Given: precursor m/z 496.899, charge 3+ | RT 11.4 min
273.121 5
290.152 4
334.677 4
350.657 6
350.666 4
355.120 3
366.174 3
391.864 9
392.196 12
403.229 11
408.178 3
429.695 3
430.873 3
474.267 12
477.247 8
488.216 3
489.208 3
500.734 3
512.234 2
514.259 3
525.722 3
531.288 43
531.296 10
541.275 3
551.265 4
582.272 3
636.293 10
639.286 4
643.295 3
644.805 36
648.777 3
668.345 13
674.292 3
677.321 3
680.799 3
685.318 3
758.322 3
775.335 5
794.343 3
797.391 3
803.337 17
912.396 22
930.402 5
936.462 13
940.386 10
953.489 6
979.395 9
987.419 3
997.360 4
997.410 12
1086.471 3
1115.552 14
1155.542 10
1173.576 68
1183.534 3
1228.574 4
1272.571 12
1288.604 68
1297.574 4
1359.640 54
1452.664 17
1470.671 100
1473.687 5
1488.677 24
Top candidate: EADGYREHGALDR
Conf.: high, 99%
Formula: C61H93N21O23
Monoisotopic mass: 1487.6753 Da
Intensity explained: 59%
Bond coverage: 9 of 12
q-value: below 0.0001
Protein: TonB-dependent receptor (CCNA_01859, A0A0H3C8C8)
Residues: 210-222
Measured neutral mass: 1487.675 Da
Order not fixed by the main ion series: G4-Y5, L11-R13
Fragment ions:
mz,ion
273.121,y2-NH3
334.677,y6++
391.864,y10+++
392.196,y10+++ isotope
403.229,y3
474.267,y4
477.247,y8++
514.259,y5-NH3
531.288,y5
636.293,y11-NH3++
644.805,y11++
668.345,y6
674.292,b6-H2O
797.391,y7
803.337,b7-H2O
936.462,y8-NH3
940.386,b8-H2O
953.489,y8
997.410,b9-H2O
1173.576,y10
1288.604,y11
1359.640,y12
1488.677,prec

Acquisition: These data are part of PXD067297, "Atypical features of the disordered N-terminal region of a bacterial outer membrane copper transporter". This sample is of Caulobacter vibrioides NA1000 origin. Sample details: strain: NA1000; medium: PYE. Protease used: trypsin. The instrument used was timsTOF Pro.